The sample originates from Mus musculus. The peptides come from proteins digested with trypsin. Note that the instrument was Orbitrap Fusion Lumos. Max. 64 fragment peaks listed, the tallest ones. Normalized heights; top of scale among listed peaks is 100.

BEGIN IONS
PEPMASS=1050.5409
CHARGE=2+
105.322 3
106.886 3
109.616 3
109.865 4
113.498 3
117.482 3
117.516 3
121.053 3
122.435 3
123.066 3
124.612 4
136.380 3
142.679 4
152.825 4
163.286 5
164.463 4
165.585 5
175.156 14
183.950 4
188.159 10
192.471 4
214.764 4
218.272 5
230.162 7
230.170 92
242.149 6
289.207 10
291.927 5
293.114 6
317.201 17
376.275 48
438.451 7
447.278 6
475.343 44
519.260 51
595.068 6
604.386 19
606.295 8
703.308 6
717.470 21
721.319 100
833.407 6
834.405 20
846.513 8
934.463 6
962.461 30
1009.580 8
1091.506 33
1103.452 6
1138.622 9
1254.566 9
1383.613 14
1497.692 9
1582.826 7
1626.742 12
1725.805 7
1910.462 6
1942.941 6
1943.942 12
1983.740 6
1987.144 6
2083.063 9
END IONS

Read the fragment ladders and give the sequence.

The precursor at m/z 1050.5409, charge 2+, has a neutral mass of 2099.067 Da.

From the C-terminus, the y series, with water plus one proton (19.018) as its origin:
y1 376.275: +357.257 = K(+229.16)
y2 475.343: +99.068 = V
y3 604.386: +129.043 = E
y4 717.470: +113.084 = L/I
y5 846.513: +129.043 = E
y6 1009.580: +163.067 = Y
y7 1138.622: +129.042 = E
From the last y ion to the whole peptide (MH+): 961.45 = a gap of unknown composition

The b ions, taken from the N-terminus, build up from a proton (1.007):
b1 317.201: +316.194 = S with the terminal +229.16
b3 519.260: +202.059 = perhaps A + M, or D + S (order unknown)
b4 606.295: +87.035 = S
b5 721.319: +115.024 = D
b6 834.405: +113.086 = L/I
b7 962.461: +128.056 = Q
b8 1091.506: +129.045 = E
b9 1254.566: +163.060 = Y
b10 1383.613: +129.047 = E

From these steps alone: [+229.1629]-S{202.059}SDLQEYELEVK[+229.1629]. Leu and Ile weigh the same, so both are written L.

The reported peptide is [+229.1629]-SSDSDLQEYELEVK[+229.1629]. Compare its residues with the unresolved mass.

202.059 Da is SD, whose residues add up to 202.059.
Its calculated mass is 2099.068 Da, and the precursor gives 2099.067.

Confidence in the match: very strong, 99%
What each peak is: b5 (721.319); cleaved tag (230.170); b3 (519.260); y1 (376.275); y2 (475.343); b8 (1091.506); b7 (962.461); y4 (717.470); b6 (834.405); y3 (604.386); b1 (317.201); b10 (1383.613); a1 (289.207); b9 (1254.566); y7 (1138.622); b4 (606.295); y6 (1009.580); y5 (846.513); b5-H2O (703.308); internal EY (293.114); a7 (934.463); internal LQ (242.149)